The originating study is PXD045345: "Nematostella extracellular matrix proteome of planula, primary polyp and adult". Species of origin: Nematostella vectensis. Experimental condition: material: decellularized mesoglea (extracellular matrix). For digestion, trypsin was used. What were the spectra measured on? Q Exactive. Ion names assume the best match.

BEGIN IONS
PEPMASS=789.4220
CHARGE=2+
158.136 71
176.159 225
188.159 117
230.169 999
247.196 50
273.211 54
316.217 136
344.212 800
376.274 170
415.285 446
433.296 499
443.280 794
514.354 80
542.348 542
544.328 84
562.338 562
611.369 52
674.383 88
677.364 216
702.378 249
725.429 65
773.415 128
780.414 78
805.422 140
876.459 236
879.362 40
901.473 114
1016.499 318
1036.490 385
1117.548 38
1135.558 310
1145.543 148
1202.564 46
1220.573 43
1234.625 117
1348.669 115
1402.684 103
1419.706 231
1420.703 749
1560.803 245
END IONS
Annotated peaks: 376.27 y1+ | 433.30 y2+ | 562.34 y3+ | 677.36 y4+ | 805.42 y5+ | 876.46 y6+ | 1036.49 y7+ | 1135.56 y8+ | 1234.63 y9+ | 344.21 b1+ | 443.28 b2+ | 542.35 b3+ | 702.38 b4+ | 773.42 b5+ | 901.47 b6+ | 1016.50 b7+ | 1145.54 b8+ | 1202.56 b9+ | 544.33 y3-H2O+ | 1117.55 y8-H2O+ | 316.22 a1+ | 415.29 a2+ | 514.35 a3+ | 674.38 a4+ | 780.41 prec-H2O++ | 230.17 whole tag
Peptide call: (+229.16)-NVVC(+57.02)AQDEGK(+229.16) 0.99
Elemental formula: C60[13C]8H114N16[15N]2O22S | Theoretical neutral mass: 1576.8285 Da | Precursor mass error: +0.6 ppm